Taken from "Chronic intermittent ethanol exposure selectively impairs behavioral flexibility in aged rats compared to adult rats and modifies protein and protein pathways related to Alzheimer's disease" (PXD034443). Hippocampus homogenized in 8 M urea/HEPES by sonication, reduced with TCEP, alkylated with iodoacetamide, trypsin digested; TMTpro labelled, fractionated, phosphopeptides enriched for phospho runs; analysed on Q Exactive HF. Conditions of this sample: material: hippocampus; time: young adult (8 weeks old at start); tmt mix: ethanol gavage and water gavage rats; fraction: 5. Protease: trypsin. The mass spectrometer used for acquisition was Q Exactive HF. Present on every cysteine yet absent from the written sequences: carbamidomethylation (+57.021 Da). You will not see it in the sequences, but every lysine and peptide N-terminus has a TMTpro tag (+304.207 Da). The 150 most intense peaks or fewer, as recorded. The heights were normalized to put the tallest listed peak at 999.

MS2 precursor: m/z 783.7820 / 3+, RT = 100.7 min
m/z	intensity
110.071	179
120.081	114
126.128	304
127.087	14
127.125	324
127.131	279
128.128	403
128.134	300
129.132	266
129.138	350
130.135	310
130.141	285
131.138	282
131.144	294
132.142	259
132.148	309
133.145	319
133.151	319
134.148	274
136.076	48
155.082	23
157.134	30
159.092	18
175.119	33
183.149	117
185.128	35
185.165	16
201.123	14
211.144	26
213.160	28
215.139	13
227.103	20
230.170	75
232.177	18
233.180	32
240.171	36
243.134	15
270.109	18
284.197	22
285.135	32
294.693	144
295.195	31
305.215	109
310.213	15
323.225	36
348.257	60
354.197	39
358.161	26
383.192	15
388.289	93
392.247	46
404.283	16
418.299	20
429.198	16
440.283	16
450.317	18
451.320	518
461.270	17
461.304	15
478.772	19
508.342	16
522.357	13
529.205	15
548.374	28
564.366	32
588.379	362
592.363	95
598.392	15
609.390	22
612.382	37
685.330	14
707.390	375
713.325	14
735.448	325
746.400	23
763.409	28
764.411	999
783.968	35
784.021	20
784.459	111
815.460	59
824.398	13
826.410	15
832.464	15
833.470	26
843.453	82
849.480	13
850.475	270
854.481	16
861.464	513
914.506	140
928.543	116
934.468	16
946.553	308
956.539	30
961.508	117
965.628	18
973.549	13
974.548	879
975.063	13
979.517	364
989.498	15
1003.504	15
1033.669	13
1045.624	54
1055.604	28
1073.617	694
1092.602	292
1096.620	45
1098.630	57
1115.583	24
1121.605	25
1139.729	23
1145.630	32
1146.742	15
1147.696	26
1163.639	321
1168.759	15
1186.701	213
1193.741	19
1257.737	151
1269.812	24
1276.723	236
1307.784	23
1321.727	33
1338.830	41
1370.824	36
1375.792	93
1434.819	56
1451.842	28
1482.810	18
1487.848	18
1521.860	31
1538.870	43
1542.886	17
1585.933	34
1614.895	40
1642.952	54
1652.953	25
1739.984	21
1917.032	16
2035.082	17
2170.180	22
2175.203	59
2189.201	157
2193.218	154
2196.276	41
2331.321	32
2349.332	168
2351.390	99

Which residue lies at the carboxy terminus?
K (lysine).

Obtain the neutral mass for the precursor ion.
2348.324 Da; that is (m/z − 1.00728) times 3.

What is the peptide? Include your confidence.
- SSLDGPIVLAIEDFHK, near certain, 99%

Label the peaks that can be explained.
764.411 → b_5
974.548 → b_7
1073.617 → b_8
451.320 → y_1
861.464 → b_6
128.128 → tag reporter
707.390 → b_4
979.517 → y_5
588.379 → y_2
129.138 → tag reporter
735.448 → y_3
127.125 → tag reporter
1163.639 → y_7
133.151 → tag reporter
133.145 → tag reporter
130.135 → tag reporter
132.148 → tag reporter
946.553 → a_7
126.128 → tag reporter
128.134 → tag reporter
131.144 → tag reporter
1092.602 → y_6
130.141 → tag reporter
131.138 → tag reporter
127.131 → tag reporter
134.148 → tag reporter
850.475 → y_4
129.132 → tag reporter
132.142 → tag reporter
1276.723 → y_8
1186.701 → b_9
110.071 → immonium H
2349.332 → p
1257.737 → b_10
294.693 → y_2^2+
961.508 → y_5-H2O
183.149 → internal-PI-CO
120.081 → immonium F
305.215 → intact tag
592.363 → b_3
1375.792 → y_9
843.453 → b_6-H2O
1045.624 → a_8
1642.952 → y_12
392.247 → b_1
1614.895 → b_13
1370.824 → b_11
185.128 → internal-LA
1585.933 → y_11
1145.630 → y_7-H2O
285.135 → internal-FH
564.366 → a_3
295.195 → y_2^2+ M+1
956.539 → b_7-H2O
157.134 → internal-LA-CO
213.160 → internal-IV
1055.604 → b_8-H2O
358.161 → internal-IED
833.470 → a_6
211.144 → internal-PI
746.400 → b_5-H2O
155.082 → internal-GP
284.197 → internal-VLA
270.109 → internal-DGP
461.270 → b_2-H2O
185.165 → internal-IV-CO
429.198 → internal-AIED
832.464 → y_4-H2O
310.213 → internal-PIV
529.205 → internal-EDFH
383.192 → internal-LDGP
243.134 → internal-IE
127.087 → internal-GP-CO
201.123 → internal-SL
215.139 → internal-IE-CO

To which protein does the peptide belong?
Cytoplasmic FMR1-interacting protein (Cyfip2, A0A0G2JT63), residues 606 to 621.

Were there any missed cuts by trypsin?
No missed cleavages.

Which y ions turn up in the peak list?
y1, y2, y3, y4, y5, y6, y7, y8, y9, y11 and y12.